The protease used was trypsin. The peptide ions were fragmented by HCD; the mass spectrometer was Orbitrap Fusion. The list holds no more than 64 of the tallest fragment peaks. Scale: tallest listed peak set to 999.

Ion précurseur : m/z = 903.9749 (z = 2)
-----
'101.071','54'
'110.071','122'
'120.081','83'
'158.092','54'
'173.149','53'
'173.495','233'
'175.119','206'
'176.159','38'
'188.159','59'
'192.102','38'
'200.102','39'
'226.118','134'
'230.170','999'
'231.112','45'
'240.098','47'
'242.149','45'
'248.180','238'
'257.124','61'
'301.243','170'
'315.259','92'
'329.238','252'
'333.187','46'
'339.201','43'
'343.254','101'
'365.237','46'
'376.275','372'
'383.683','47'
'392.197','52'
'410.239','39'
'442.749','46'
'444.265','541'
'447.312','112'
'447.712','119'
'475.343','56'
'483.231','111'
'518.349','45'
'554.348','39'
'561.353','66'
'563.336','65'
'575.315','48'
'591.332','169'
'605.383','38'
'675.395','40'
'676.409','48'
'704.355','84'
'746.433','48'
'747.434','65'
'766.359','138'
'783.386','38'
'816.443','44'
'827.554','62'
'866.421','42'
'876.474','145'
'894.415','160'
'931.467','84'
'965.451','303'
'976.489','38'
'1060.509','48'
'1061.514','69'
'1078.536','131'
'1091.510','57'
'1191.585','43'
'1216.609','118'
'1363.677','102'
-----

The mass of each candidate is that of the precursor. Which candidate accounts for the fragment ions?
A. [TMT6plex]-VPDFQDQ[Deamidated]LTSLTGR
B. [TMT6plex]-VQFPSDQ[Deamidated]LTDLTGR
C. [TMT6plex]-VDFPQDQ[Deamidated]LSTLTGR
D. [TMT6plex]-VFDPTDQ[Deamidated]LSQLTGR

C, sequence [TMT6plex]-VDFPQDQ[Deamidated]LSTLTGR.

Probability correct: 99%
Peak annotations: 230.170 = intact tag, 444.265 = b_2, 329.238 = b_1, 175.119 = y_1, 301.243 = a_1, 591.332 = b_3, 876.474 = y_8, 1216.609 = y_11, 1363.677 = y_12, 931.467 = b_6, 120.081 = imm(F), 747.434 = y_7, 563.336 = a_3, 158.092 = y_1-NH3, 101.071 = imm(Q), 1060.509 = b_7, 333.187 = y_3, 816.443 = b_5